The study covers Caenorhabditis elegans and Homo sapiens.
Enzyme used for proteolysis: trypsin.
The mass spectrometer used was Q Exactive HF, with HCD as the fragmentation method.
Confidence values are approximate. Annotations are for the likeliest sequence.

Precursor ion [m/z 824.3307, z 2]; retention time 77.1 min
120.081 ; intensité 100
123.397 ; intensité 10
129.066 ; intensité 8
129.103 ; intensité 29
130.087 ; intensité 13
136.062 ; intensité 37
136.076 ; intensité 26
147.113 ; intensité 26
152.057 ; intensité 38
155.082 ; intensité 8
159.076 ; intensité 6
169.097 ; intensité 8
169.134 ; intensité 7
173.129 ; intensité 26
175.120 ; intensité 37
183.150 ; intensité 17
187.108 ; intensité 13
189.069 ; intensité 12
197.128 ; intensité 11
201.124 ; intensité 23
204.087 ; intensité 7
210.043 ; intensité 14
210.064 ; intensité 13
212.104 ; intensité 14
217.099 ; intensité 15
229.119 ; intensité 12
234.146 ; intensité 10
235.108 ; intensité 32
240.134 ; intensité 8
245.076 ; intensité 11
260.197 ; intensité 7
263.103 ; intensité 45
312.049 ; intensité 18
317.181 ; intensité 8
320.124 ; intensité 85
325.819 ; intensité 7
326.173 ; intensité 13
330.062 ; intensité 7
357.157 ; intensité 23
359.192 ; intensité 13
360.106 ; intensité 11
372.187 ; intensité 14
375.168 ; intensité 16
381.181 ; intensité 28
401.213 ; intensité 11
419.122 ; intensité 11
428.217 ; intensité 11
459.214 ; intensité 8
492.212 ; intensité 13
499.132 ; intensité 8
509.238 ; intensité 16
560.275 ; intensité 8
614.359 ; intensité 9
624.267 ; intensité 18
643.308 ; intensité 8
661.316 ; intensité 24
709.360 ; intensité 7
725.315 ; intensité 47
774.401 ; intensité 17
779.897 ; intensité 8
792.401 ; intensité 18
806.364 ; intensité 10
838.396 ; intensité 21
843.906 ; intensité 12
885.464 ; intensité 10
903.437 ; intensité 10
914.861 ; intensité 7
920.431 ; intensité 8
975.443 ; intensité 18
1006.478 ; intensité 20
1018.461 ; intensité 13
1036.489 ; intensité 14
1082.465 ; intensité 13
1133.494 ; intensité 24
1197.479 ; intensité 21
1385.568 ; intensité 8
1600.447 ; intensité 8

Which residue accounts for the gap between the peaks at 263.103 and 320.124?
The distance between the peaks is 57.021, which fits the residue mass of glycine (G), 57.021.

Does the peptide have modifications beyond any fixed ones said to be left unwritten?
Yes; oxidation on M12.

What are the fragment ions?
y1 +K = 147.113, y2 +S = 234.146, y3 +M[+15.9949] = 381.181, y4 +Q = 509.238, y5 +D = 624.267, y6 +T = 725.315, y7 +L = 838.396, y9 +DE = 1082.465, y10 +D = 1197.479, y12 +GM = 1385.568, b2 +FD = 263.103, b3 +G = 320.124, y1-H2O = 129.103, y1-NH3 = 130.087, y3-CH4SO = 317.181, y4-NH3 = 492.212, y6-CH4SO = 661.316, y7-CH4SO = 774.401, y8-CH4SO = 903.437, y10-CH4SO = 1133.494, a2 = 235.108, int(DDE) = 360.106, int(DGMD) = 419.122, immonium F = 120.081

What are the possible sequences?
1. FDGMDDELTDQM[+15.9949]SK, confident

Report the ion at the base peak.
Identity of m/z 120.081: immonium F - the immonium ion of phenylalanine.